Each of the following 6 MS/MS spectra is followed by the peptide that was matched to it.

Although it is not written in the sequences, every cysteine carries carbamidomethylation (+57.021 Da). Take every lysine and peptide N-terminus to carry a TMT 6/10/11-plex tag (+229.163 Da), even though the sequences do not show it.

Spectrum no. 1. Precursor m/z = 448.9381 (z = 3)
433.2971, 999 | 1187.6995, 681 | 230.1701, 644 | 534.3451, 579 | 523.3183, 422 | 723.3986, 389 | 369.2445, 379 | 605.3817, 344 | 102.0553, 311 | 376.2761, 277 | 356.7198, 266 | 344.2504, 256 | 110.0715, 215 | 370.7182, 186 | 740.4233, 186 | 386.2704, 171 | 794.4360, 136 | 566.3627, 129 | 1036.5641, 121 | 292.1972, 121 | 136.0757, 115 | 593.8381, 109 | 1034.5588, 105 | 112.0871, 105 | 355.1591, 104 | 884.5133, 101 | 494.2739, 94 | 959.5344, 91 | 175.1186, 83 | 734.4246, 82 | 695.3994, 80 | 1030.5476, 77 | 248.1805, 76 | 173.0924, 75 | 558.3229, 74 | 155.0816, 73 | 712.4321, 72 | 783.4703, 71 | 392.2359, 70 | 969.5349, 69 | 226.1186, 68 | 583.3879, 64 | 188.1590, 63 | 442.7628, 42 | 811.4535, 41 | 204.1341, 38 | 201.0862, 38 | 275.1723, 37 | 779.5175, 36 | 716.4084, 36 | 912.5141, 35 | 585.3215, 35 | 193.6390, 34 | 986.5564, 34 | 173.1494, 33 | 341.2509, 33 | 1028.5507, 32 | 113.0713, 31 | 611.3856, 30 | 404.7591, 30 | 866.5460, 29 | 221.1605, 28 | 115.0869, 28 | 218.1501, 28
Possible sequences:
* RPGAEATGK: 99%
Monoisotopic mass: 1343.7927 Da
Neutral mass: 1343.792 Da
Residues whose order the peaks leave open: P2-A4
Annotation:
102.0553  immonium E
112.0871  immonium R-NH3
155.0816  int. PG
173.0924  int. AT
193.6390  b1^2
201.0862  int. AE
226.1186  int. PGA
230.1701  whole tag
355.1591  int. PGAE
370.7182  b5^2
376.2761  y1
386.2704  b1
433.2971  y2
523.3183  b3-NH3
534.3451  y3
583.3879  a4
605.3817  y4
611.3856  b4
712.4321  a5
716.4084  y5-H2O
723.3986  b5-NH3
734.4246  y5
740.4233  b5
783.4703  a6
794.4360  b6-NH3
811.4535  b6
884.5133  a7
912.5141  b7
959.5344  y8
969.5349  b8

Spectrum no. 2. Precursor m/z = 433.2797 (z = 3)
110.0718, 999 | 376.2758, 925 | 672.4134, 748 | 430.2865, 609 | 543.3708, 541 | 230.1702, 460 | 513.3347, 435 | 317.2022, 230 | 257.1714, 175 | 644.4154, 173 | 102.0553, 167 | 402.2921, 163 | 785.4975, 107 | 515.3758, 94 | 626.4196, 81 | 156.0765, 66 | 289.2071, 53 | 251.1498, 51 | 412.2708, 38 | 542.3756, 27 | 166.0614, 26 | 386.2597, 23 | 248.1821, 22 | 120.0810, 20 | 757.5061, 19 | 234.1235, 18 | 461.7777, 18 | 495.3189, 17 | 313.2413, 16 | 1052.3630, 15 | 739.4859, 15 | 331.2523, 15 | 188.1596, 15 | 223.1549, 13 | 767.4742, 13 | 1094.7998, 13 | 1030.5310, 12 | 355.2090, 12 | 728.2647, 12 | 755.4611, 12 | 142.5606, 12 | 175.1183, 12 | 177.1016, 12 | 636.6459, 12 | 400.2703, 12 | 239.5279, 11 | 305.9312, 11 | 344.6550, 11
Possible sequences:
* SLLELHK: 99%
Monoisotopic mass: 1296.8171 Da
Neutral mass: 1296.817 Da
Residues whose order the peaks leave open: none
Annotation:
102.0553  immonium E
110.0718  immonium H
223.1549  int. LH-CO
230.1702  whole tag
251.1498  int. LH
257.1714  y2^2
289.2071  a1
317.2022  b1
376.2758  y1
402.2921  a2
430.2865  b2
461.7777  b6^2
513.3347  y2
515.3758  a3
543.3708  b3
626.4196  y3
644.4154  a4
672.4134  b4
755.4611  y4
757.5061  a5
785.4975  b5

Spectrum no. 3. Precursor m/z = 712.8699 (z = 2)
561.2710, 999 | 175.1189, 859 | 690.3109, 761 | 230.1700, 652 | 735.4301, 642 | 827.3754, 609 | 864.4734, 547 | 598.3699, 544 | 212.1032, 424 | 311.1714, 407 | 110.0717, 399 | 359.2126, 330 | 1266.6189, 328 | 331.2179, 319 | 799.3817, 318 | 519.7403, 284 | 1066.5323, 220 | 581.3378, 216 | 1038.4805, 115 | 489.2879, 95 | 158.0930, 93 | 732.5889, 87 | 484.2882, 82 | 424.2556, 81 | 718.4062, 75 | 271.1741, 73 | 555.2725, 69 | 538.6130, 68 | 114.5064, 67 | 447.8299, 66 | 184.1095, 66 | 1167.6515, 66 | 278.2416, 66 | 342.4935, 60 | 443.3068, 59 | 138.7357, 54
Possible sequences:
* ESDEHPNVIR: 99%
Monoisotopic mass: 1423.7258 Da
Neutral mass: 1423.725 Da
Residues whose order the peaks leave open: S2-D3, P6-N7, V8-I9
Annotation:
110.0717  immonium H
158.0930  y1-NH3
175.1189  y1
184.1095  int. PN-CO
212.1032  int. PN
230.1700  whole tag
271.1741  y2-NH3
311.1714  int. PNV
331.2179  a1
359.2126  b1
424.2556  int. PNVI
484.2882  y4-NH3
519.7403  b7^2
561.2710  b3
581.3378  y5-NH3
598.3699  y5
690.3109  b4
718.4062  y6-NH3
735.4301  y6
799.3817  a5
827.3754  b5
864.4734  y7
1038.4805  b7
1066.5323  y9

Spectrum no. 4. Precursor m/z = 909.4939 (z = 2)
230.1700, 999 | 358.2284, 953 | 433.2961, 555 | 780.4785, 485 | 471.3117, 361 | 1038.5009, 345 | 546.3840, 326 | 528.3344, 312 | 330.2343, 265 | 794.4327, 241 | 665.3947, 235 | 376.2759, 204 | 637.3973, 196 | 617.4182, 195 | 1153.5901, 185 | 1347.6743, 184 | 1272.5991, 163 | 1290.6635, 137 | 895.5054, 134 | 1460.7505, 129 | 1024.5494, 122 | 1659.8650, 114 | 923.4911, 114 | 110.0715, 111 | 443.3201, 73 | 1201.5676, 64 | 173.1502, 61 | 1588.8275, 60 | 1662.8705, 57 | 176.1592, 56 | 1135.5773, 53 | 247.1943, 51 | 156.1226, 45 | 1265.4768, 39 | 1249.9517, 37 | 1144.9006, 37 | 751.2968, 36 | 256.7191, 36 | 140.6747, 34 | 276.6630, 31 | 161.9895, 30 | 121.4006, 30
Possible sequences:
* QLGHEEDYALGK: 99%
Monoisotopic mass: 1816.9725 Da
Neutral mass: 1816.973 Da
Residues whose order the peaks leave open: none
Annotation:
110.0715  immonium H
230.1700  whole tag
330.2343  a1
358.2284  b1
376.2759  y1
433.2961  y2
443.3201  a2
471.3117  b2
528.3344  b3
546.3840  y3
617.4182  y4
637.3973  a4
665.3947  b4
780.4785  y5
794.4327  b5
895.5054  y6
1024.5494  y7
1038.5009  b7
1135.5773  y8-H2O
1153.5901  y8
1201.5676  b8
1272.5991  b9
1290.6635  y9
1347.6743  y10
1460.7505  y11

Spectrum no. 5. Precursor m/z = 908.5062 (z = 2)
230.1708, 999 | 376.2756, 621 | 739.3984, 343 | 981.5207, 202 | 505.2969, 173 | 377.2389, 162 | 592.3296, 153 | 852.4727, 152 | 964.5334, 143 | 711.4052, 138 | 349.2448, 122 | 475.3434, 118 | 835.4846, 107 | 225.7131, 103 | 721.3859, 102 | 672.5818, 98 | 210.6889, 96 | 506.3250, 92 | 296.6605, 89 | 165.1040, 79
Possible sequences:
* FQSFIESCLVK: 99%
Monoisotopic mass: 1815.0006 Da
Neutral mass: 1814.998 Da
Residues whose order the peaks leave open: S7-L9
Annotation:
230.1708  whole tag
349.2448  a1
376.2756  y1
377.2389  b1
475.3434  y2
505.2969  b2
592.3296  b3
711.4052  a4
721.3859  b4-H2O
739.3984  b4
835.4846  y5
964.5334  y6
981.5207  b6

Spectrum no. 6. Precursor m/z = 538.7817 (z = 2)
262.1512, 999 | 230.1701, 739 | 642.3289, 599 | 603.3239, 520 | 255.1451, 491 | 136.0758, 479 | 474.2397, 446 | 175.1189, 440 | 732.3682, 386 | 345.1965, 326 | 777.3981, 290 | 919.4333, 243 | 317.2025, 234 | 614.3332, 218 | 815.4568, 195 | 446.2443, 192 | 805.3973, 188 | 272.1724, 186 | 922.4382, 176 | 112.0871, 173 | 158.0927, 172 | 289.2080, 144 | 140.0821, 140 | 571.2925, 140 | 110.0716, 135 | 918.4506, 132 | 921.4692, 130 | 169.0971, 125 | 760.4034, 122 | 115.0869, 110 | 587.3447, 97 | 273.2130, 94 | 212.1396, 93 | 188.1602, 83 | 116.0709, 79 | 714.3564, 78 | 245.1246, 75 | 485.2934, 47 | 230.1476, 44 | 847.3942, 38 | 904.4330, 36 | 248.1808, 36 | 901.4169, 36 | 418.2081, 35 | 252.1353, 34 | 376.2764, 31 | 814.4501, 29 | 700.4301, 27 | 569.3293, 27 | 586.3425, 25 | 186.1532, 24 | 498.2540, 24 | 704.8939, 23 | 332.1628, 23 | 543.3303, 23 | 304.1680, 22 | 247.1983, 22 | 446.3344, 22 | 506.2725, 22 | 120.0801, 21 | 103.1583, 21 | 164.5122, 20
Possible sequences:
* DEPAYPR: 98%
Monoisotopic mass: 1075.5501 Da
Neutral mass: 1075.549 Da
Residues whose order the peaks leave open: none
Annotation:
112.0871  immonium R-NH3
136.0758  immonium Y
158.0927  y1-NH3
169.0971  int. PA
175.1189  y1
230.1701  whole tag
245.1246  y4-NH3^2
255.1451  y2-NH3
272.1724  y2
317.2025  a1
332.1628  int. PAY
345.1965  b1
418.2081  y3-NH3
446.2443  a2
474.2397  b2
506.2725  y4
571.2925  b3
603.3239  y5
614.3332  a4
642.3289  b4
714.3564  y6-H2O
732.3682  y6
777.3981  a5
805.3973  b5

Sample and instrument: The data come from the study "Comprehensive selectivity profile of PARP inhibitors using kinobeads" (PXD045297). The origin of the sample is Homo sapiens. Enzyme used for proteolysis: trypsin.